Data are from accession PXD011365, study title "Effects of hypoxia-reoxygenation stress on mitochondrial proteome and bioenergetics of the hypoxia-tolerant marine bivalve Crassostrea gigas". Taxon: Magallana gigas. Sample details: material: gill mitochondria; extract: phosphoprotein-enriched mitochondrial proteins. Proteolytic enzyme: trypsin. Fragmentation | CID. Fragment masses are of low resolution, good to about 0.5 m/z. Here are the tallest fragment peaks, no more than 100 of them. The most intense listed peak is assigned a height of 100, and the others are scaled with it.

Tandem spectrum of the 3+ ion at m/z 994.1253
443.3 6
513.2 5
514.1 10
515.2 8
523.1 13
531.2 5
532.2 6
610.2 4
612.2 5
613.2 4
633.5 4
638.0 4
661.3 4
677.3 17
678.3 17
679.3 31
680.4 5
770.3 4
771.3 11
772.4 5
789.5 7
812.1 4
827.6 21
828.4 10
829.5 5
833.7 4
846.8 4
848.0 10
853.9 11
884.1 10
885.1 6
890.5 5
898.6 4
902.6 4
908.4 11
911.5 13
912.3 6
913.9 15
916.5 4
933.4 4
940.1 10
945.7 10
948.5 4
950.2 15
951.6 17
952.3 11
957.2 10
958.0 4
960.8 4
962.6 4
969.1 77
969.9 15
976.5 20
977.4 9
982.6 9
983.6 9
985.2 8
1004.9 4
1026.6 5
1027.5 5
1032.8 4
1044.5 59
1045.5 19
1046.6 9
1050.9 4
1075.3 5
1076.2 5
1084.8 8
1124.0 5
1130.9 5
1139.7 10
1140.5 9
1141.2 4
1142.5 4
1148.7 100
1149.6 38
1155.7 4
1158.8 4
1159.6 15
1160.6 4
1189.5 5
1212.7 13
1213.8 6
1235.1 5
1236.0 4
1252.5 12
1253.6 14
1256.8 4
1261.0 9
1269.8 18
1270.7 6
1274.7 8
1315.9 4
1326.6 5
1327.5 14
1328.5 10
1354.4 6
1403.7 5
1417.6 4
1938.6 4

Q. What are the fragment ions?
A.
514.1	y5
1044.5	y9
523.1	y9^2
1159.6	y10 +D
1274.7	y11 +D
638.0	y11^2
1403.7	y12 +E
827.6	y14^2 +LH
1148.7	y20^2
1327.5	b12
789.5	b14^2 +LH
853.9	b15^2 +E
911.5	b16^2 +D
969.1	b17^2 +D
1417.6	b25^2
945.7	b25^3
1026.6	y9-H2O
1027.5	y9-NH3
1142.5	y10-NH3
1139.7	y20-H2O^2
771.3	y13^2 or b20^3
1212.7	y21^2 or b11
1269.8	y22^2 or b22^2
1045.5	y9 iso1
1160.6	y10 iso1
1328.5	b12 iso1

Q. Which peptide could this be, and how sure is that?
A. [Acetyl]-AEAENKPTAEEDLHEDDPNYRAPAQK
Posterior probability: 0.99
Other candidates: nothing close

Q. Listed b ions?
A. b12, b14, b15, b16, b17 and b25.

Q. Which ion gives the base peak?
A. The ion at m/z 1148.7 is y20^2, corresponding to the last 20 residues (PTAEEDLHEDDPNYRAPAQK), charge 2+.